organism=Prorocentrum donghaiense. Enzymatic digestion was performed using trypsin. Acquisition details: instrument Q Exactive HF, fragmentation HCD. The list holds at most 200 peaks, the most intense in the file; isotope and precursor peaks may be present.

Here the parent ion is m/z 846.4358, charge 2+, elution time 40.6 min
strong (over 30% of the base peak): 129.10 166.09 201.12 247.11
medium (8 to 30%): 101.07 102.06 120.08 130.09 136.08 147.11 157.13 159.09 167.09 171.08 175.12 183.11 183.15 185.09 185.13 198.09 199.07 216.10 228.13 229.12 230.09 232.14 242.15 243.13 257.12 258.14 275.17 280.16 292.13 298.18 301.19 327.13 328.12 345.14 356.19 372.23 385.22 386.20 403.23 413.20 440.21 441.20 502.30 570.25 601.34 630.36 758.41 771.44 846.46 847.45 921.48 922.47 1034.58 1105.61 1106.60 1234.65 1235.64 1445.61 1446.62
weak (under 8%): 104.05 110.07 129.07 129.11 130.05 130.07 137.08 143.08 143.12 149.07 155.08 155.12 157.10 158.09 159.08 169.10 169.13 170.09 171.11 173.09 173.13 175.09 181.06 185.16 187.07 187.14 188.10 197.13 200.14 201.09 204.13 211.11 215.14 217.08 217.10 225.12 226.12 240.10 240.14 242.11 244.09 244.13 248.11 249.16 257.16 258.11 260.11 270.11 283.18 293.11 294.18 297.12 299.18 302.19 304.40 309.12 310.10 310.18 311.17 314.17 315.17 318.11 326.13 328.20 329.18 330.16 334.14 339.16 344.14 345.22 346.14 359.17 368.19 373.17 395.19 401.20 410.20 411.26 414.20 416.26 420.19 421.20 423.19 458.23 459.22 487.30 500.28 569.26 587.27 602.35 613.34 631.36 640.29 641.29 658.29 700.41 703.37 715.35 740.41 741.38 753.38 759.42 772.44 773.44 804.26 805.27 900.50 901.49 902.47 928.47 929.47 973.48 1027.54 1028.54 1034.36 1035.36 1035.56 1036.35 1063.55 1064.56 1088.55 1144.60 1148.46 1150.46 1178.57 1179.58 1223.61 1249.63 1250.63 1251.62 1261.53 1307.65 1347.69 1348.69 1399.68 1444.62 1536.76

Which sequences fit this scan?
QSEIEALYQQVQQK (99%)

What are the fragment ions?
a1+ at 101.07, imm(E) at 102.06, y1-H2O+ at 129.10, y1-NH3+ at 130.09, imm(Y) at 136.08, imm(Y) iso1 at 137.08, y1+ at 147.11, a2+ at 188.10, b2-H2O+ at 198.09, b2-NH3+ at 199.07, b2+ at 216.10, b2+ iso1 at 217.10, y2-H2O+ at 257.16, y2-NH3+ at 258.14, y2+ at 275.17, int. IEA at 314.17, b3-H2O+ at 327.13, b3-NH3+ at 328.12, int. SEI at 330.16, b3+ at 345.14, b3+ iso1 at 346.14, int. QQV at 356.19, y3-H2O+ at 385.22, y3-NH3+ at 386.20, y3+ at 403.23, int. YQQ at 420.19, b4-H2O+ at 440.21, b4-NH3+ at 441.20, b4+ at 458.23, y4+ at 502.30, b5-H2O+ at 569.26, b5-NH3+ at 570.25, b5+ at 587.27, y5-NH3+ at 613.34, y5+ at 630.36, y5+ iso1 at 631.36, b6-H2O+ at 640.29, b6-NH3+ at 641.29, b6+ at 658.29, y6-NH3+ at 741.38, b7-H2O+ at 753.38, y6+ at 758.41, y6+ iso1 at 759.42, y7+ at 921.48, y8+ at 1034.58, y9+ at 1105.61, y10+ at 1234.65, b12-H2O+ at 1399.68

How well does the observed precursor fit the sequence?
Computed m/z 846.4336, giving +2.6 ppm error.

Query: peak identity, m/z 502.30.
The m/z 502.30 peak is y4+, meaning the last 4 residues (VQQK), charge 1+.

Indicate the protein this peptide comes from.
Uncharacterized protein (PCOR1329_LOCUS73269, A0ABN9X465, Prorocentrum cordatum), residues 311 to 324.

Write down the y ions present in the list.
y1, y2, y3, y4, y5, y6, y7, y8, y9 and y10.